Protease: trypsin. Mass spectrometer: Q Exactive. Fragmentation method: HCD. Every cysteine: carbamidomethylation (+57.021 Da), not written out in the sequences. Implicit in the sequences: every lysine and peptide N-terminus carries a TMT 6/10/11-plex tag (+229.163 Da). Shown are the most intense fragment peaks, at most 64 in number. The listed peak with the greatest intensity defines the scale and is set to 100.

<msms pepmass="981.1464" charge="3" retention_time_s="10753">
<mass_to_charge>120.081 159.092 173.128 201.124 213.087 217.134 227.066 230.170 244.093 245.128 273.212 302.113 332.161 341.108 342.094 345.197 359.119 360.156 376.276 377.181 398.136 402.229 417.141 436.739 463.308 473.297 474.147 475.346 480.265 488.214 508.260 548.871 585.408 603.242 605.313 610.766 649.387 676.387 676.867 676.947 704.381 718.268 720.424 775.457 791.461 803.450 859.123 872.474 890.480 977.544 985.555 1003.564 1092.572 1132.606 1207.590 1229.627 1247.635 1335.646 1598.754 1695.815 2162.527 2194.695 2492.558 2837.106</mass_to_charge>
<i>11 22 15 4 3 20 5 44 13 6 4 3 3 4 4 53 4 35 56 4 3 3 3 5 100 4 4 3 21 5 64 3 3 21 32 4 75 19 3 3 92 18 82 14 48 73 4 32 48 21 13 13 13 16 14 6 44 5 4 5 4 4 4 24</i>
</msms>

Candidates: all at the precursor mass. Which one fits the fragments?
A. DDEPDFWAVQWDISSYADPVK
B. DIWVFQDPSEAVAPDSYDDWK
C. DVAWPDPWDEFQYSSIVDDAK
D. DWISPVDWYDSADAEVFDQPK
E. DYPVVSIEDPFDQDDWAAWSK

The peptide is DYPVVSIEDPFDQDDWAAWSK (E).

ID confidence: 0.99
Peaks accounted for:
m/z 376.276: y1
m/z 463.308: y2
m/z 649.387: y3
m/z 720.424: y4
m/z 791.461: y5
m/z 977.544: y6
m/z 1092.572: y7
m/z 1207.590: y8
m/z 1335.646: y9
m/z 345.197: b1
m/z 508.260: b2
m/z 605.313: b3
m/z 704.381: b4
m/z 803.450: b5
m/z 890.480: b6
m/z 1003.564: b7
m/z 1132.606: b8
m/z 1247.635: b9
m/z 872.474: b6-H2O
m/z 985.555: b7-H2O
m/z 1229.627: b9-H2O
m/z 480.265: a2
m/z 676.387: a4
m/z 775.457: a5
m/z 173.128: SI-CO internal
m/z 201.124: SI internal
m/z 213.087: DP internal
m/z 217.134: PF-CO internal
m/z 244.093: DQ internal
m/z 245.128: PF internal
m/z 302.113: DW internal
m/z 359.119: DQD internal
m/z 360.156: DPF internal
m/z 417.141: DDW internal
m/z 474.147: DQDD internal
m/z 488.214: PFDQ internal
m/z 603.242: PFDQD internal
m/z 718.268: PFDQDD internal
m/z 120.081: Imm-F
m/z 159.092: Imm-W
m/z 230.170: cleaved tag